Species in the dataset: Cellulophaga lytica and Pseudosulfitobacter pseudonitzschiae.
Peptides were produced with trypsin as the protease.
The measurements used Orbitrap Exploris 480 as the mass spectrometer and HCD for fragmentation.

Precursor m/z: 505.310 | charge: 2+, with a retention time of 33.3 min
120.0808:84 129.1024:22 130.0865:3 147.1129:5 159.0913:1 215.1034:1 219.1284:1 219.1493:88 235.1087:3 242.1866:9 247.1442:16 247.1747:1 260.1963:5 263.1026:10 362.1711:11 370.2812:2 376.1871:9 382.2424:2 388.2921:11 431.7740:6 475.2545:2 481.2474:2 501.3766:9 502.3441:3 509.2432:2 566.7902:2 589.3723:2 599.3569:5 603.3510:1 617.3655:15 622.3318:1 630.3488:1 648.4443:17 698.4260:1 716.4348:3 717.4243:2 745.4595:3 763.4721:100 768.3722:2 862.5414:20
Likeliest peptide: FVDFLKLK [confident, 99%]
Monoisotopic mass: 1008.6008 Da | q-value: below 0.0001 | Protein: TonB-dependent receptor plug (Celly_0667, F0RBA0) | Residues: 676-683 | Organism: Cellulophaga lytica | Precursor neutral mass: 1008.605 Da | Stretches of unproven order: none
Peak annotations: 147.11: y1 +K, 260.20: y2 +L, 388.29: y3 +K, 501.38: y4 +L, 648.44: y5 +F, 763.47: y6 +D, 382.24: y6(2+), 862.54: y7 +V, 431.77: y7(2+), 247.14: b2 +FV, 362.17: b3 +D, 509.24: b4 +F, 129.10: y1-18, 130.09: y1-17, 242.19: y2-18, 370.28: y3-18, 745.46: y6-18, 219.15: a2, 481.25: a4, 215.10: int(VD), 235.11: int(DF-28), 263.10: int(DF), 376.19: int(DFL), 475.25: int(VDFL), 120.08: immonium F